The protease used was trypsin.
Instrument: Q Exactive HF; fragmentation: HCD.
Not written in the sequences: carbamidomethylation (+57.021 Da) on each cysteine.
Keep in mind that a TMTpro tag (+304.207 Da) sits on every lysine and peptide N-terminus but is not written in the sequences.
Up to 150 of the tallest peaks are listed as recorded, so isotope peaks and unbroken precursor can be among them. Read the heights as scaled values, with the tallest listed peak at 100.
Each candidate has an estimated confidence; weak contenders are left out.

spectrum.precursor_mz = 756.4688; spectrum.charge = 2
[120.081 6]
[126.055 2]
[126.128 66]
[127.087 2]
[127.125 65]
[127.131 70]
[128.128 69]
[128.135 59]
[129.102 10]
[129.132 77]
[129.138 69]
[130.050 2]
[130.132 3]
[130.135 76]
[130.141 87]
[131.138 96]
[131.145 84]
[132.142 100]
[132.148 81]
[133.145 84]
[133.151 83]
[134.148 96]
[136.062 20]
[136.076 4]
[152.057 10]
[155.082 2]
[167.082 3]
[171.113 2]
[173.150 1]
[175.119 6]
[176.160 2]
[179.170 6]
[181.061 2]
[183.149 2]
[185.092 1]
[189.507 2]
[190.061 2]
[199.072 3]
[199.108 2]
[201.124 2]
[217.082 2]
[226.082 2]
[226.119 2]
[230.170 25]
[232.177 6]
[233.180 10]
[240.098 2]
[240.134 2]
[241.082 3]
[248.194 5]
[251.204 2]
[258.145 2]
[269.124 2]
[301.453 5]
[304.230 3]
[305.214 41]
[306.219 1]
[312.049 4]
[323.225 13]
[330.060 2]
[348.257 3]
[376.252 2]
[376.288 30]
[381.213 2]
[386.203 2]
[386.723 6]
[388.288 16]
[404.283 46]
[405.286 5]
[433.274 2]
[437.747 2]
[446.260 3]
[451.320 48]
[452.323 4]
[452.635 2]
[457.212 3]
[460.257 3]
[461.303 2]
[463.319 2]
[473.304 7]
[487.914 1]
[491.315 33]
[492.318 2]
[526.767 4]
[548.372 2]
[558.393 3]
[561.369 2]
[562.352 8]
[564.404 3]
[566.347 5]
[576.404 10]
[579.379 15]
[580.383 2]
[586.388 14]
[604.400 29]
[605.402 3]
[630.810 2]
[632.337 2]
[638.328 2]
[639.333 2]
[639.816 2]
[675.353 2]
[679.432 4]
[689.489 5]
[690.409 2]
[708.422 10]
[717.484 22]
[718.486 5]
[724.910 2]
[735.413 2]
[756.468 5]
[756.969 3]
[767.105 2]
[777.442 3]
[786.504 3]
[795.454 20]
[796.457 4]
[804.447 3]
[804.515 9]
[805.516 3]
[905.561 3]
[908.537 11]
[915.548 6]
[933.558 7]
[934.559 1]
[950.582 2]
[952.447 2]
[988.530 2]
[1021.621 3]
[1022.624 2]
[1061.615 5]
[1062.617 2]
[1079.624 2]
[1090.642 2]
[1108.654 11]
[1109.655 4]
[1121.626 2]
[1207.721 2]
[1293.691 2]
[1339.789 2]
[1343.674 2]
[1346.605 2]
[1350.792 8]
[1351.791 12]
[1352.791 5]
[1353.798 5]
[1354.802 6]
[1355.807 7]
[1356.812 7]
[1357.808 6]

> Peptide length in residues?
Residues: 8.

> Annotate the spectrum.
ion	m/z
y1	451.320
y2	579.379
y3	708.422
y4	795.454
y5	908.537
y6	1021.621
y7	1108.654
b1	404.283
b2	491.315
b3	604.400
b4	717.484
b5	804.515
b6	933.558
b7	1061.615
y2-H2O	561.369
y2-NH3	562.352
y3-H2O	690.409
y4-H2O	777.442
y5-NH3²⁺	446.260
y7-H2O	1090.642
b2-H2O	473.304
b3-H2O	586.388
b5-H2O	786.504
b6-H2O	915.548
a1	376.288
a2	463.319
a3	576.404
a4	689.489
a6	905.561
precursor²⁺	756.468
internal SE-H2O	199.072
internal SL	201.124
internal SE	217.082
tag ion	305.214
reporter ion	126.128
reporter ion	127.125
reporter ion	127.131
reporter ion	128.128
reporter ion	128.135
reporter ion	129.132
reporter ion	129.138
reporter ion	130.132
reporter ion	130.135
reporter ion	130.141
reporter ion	131.138
reporter ion	131.145
reporter ion	132.142
reporter ion	132.148
reporter ion	133.145
reporter ion	133.151
reporter ion	134.148
tag ion isotope	306.219
b1 isotope	405.286
y1 isotope	452.323
b2 isotope	492.318
y2 isotope	580.383
b3 isotope	605.402
b4 isotope	718.486
precursor²⁺ isotope	756.969
y4 isotope	796.457
b5 isotope	805.516
b6 isotope	934.559
y6 isotope	1022.624
b7 isotope	1062.617
y7 isotope	1109.655

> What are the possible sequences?
VSLLSEQK (confidence 0.99)

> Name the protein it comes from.
5-cytosine rRNA methyltransferase NSUN4 (Nsun4, Q9CZ57), residues 65 to 72.

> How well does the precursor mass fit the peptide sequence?
We calculate m/z 756.4681, so the error is +1.0 ppm.